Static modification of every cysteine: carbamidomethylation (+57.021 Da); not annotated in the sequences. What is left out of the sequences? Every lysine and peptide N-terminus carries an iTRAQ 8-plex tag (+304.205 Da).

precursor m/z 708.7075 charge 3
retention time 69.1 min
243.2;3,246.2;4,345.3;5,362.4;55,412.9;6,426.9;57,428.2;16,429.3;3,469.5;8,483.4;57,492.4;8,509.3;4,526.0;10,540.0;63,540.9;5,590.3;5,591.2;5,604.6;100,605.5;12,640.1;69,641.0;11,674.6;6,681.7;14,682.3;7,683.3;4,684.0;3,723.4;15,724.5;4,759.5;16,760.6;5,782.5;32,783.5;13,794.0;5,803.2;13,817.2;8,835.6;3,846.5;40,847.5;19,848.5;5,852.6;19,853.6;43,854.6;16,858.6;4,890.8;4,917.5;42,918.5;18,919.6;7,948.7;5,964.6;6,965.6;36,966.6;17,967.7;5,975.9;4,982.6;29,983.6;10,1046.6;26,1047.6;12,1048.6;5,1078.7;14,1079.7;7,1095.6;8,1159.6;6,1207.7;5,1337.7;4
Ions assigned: y2 (246.2) | y3 (345.3) | y4 (492.4) | y5 (605.5) | y7 (759.5) | y8 (846.5) | y9 (917.5) | y10 (1046.6) | y11 (1159.6) | b3 2+ (362.4) | b4 (852.6) | b4 2+ (426.9) | b5 (965.6) | b5 2+ (483.4) | b6 (1078.7) | b6 2+ (540.0) | b7 (1207.7) | b7 2+ (604.6) | b8 2+ (640.1) | b12 2+ (817.2) | b13 2+ (890.8) | b15 2+ (975.9) | b4-NH3 (835.6) | b5-NH3 (948.7) | b9-H2O 2+ (674.6) | y8 13C (847.5) | y9 13C (918.5) | b5 13C (966.6) | y10 13C (1047.6) | b6 13C (1079.7)
Candidates, best first:
1. RFDEILEASD(-h2o)GIM(ox)VAR (leaning)
2. RFDEILEAS(-h2o)DGIM(ox)VAR (doubtful)
The fragments leave the site open.
Neutral mass: 2123.101 Da

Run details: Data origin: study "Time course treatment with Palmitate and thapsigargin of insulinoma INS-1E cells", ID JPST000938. The specimen is from Rattus rattus. Recorded for this sample: material: INS-1E insulinoma cells; strain: INS-1E. The peptides result from digestion with trypsin. Acquisition: CID on LTQ Orbitrap Velos. MS2 resolution: low (0.5 m/z tolerance).